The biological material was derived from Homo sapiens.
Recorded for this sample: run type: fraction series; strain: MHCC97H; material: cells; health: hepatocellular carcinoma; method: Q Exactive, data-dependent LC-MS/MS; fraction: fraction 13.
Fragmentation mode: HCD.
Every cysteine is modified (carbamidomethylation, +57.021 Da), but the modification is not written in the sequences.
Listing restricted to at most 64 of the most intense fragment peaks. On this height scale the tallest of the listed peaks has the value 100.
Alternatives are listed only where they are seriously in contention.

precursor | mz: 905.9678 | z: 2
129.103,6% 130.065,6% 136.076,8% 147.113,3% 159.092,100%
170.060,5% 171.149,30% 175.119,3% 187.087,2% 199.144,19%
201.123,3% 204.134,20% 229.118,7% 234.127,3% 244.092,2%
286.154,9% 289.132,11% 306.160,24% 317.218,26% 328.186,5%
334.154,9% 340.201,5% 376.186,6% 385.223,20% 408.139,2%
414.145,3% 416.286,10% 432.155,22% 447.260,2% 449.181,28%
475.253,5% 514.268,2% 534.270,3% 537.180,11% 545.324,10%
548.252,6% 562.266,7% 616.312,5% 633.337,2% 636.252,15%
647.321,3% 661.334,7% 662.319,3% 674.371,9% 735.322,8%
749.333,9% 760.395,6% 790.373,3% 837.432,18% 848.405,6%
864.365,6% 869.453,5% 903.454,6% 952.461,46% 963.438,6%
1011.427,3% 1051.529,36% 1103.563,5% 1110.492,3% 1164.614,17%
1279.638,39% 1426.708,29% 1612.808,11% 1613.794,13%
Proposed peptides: {"VVWFDLVDYEEVLGK": 0.99}
Formula: C87H127N17O25 | Monoisotopic mass: 1809.9189 Da | Precursor mass error: +1.2 ppm | Share of listed intensity explained: 76% | Bonds covered: 13 of 14 | Precursor neutral mass: 1809.921 Da
Peak assignments: 129.10: y1-H2O, 136.08: Y immonium, 147.11: y1, 159.09: W immonium, 171.15: a2, 199.14: b2, 201.12: int DL-CO, 204.13: y2, 229.12: int DL, 286.15: int VW, 306.16: int WF-CO, 317.22: y3, 328.19: int DLV, 334.15: int WF, 376.19: int FDL, 385.22: b3, 408.14: int DYE, 416.29: y4, 449.18: int WFD, 475.25: int FDLV, 537.18: int DYEE, 545.32: y5, 548.25: int VWFD, 562.27: int WFDL, 647.32: b5, 674.37: y6, 760.40: b6, 837.43: y7, 952.46: y8, 1051.53: y9, 1164.61: y10, 1279.64: y11, 1426.71: y12